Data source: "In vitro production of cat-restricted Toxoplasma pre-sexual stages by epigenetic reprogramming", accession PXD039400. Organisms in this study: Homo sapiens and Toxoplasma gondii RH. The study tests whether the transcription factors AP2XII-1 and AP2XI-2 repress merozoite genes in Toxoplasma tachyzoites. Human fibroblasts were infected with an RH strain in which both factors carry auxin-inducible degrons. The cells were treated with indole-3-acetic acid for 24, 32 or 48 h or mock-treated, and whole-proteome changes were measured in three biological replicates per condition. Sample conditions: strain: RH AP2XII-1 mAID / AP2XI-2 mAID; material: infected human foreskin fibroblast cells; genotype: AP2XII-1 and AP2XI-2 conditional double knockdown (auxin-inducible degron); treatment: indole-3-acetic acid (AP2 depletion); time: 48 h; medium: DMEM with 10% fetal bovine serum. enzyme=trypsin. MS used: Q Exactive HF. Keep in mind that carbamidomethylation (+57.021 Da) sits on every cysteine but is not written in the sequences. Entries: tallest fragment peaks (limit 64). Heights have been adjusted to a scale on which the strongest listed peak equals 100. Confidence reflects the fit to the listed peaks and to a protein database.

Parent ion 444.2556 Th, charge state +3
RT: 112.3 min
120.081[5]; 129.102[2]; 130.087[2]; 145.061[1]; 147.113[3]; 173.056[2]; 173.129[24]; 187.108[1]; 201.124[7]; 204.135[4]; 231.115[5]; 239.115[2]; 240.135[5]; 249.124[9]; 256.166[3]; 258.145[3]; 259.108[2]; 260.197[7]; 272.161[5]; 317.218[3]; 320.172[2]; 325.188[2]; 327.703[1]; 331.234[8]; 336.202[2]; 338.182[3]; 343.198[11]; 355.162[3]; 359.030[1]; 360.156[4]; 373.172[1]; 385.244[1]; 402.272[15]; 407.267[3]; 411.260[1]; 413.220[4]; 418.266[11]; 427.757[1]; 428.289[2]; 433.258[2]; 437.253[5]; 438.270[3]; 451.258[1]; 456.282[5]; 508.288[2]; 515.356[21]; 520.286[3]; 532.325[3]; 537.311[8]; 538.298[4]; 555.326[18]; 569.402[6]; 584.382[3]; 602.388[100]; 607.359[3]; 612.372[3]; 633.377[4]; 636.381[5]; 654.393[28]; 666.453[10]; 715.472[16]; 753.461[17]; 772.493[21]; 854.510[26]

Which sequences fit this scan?
* SLEFTVVHTIGK - probable, 90%

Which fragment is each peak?
120.081 [Imm-F]; 129.102 [y(1)-H2O]; 130.087 [y(1)-NH3]; 147.113 [y(1)]; 173.129 [a(2)]; 187.108 [y(2)-NH3]; 201.124 [b(2)]; 204.135 [y(2)]; 272.161 [int(TIG)]; 317.218 [y(3)]; 320.172 [int(VHT-H2O)]; 327.703 [y(6)²⁺]; 336.202 [int(VVH)]; 338.182 [int(VHT)]; 418.266 [y(4)]; 427.757 [y(8)²⁺]; 437.253 [int(TVVH)]; 537.311 [y(5)-H2O]; 538.298 [y(5)-NH3]; 555.326 [y(5)]; 636.381 [y(6)-H2O]; 654.393 [y(6)]; 753.461 [y(7)]; 854.510 [y(8)]

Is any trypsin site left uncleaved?
None.

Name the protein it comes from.
Myosin-D (Q9XYF6, Toxoplasma gondii), residues 577 to 588.